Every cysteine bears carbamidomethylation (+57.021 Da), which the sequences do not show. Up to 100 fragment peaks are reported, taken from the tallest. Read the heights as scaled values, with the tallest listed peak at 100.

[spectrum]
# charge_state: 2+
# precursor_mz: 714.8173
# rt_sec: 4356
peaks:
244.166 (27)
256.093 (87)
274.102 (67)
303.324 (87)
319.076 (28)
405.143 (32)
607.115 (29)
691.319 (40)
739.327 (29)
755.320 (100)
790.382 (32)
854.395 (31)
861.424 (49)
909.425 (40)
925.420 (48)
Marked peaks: {"y7": 755.32, "y8": 854.40, "y9": 925.42, "b3": 274.10, "b4": 405.14, "y7-CH4SO": 691.32, "y8-CH4SO": 790.38, "y9-CH4SO": 861.42, "b3-H2O": 256.09}
Putative peptide: DSAMVAVGM[Oxidation]GMTSR
How sure: uncertain, 50%
Close rivals: DSAMVAVGMGM[Oxidation]TSR - uncertain, 40%
Precursor neutral mass: 1427.620 Da

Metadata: Sample details: organism: microbial mat metagenome (Epsilon- and Gammaproteobacteria); material: filamentous microbial biofilm; setting: shallow-water marine gas vent, about 3 m depth; extract: total protein, Laemmli buffer and urea, in-gel trypsin digest; method: label-free nanoLC-MS/MS, C18, Q Exactive HF, data-dependent acquisition. Protein digestion was performed with trypsin.